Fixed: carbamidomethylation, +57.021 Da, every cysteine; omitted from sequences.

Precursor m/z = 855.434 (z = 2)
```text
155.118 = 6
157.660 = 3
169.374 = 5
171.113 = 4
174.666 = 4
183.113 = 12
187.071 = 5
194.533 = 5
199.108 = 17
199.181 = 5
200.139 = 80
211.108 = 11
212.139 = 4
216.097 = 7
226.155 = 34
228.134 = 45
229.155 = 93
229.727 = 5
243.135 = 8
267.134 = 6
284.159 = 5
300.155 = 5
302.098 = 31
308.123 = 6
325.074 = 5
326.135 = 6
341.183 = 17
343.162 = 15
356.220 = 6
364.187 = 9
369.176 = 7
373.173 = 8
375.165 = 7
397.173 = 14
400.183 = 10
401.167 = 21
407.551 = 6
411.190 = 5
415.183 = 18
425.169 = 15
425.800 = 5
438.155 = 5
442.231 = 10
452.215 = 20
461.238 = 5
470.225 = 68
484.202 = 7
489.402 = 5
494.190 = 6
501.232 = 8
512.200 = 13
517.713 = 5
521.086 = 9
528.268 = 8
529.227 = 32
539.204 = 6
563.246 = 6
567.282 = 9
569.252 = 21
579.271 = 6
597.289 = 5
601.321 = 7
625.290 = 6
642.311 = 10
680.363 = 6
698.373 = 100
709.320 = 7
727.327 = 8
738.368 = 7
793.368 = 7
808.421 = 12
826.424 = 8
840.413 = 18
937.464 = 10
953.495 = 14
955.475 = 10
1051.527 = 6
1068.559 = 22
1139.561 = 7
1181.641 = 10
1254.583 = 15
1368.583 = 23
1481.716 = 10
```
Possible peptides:
1) NLDGEILEQPKDEPL (firm, 99%)
PTMs: none | Elemental formula: C74H120N18O28 | Calculated mass: 1708.8519 Da | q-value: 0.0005 | From protein: Ceramide kinase 1 (cerk-1, Q9TZI1) | Protein positions: 498-512 | Organism: Caenorhabditis elegans | Observed mass: 1708.853 Da
Ions assigned: y6 = 698.373 | y2 = 229.155 | a2 = 200.139 | internal PKDE = 470.225 | b2 = 228.134 | internal PK = 226.155 | b5 = 529.227 | internal DGE = 302.098 | y9 = 1068.559 | internal LDGE = 415.183 | internal PKD = 341.183 | b3 = 343.162 | b5-NH3 = 512.200 | y7-H2O = 808.421 | b2-NH3 = 211.108 | y10 = 1181.641 | b13 = 1481.716 | y8 = 955.475 | b4 = 400.183 | b6 = 642.311 | y8-H2O = 937.464 | internal PKDEP = 567.282 | a5 = 501.232 | internal EI = 243.135 | internal KDE = 373.173 | y7 = 826.424 | y5 = 601.321 | b7-NH3 = 738.368 | internal EIL = 356.220 | y6-H2O = 680.363 | b3-NH3 = 326.135 | y9-NH3 = 1051.527 | b6-NH3 = 625.290 | internal GEI = 300.155 | internal GE = 187.071

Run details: Material from Caenorhabditis elegans was analysed. Sample details: strain: syp-4::ha(ie29); gfp::cosa-1(meIs8); genotype: HA-tagged SYP-4, GFP-tagged COSA-1; material: meiotic nuclei from germline; time: young adult (48 hours after L1); medium: peptone-enriched nematode growth medium with E. coli OP50; treatment: bait: anti-HA antibody (SYP-4::HA); extract: anti-HA immunoprecipitation, in-gel digestion. Proteins were proteolysed with chymotrypsin.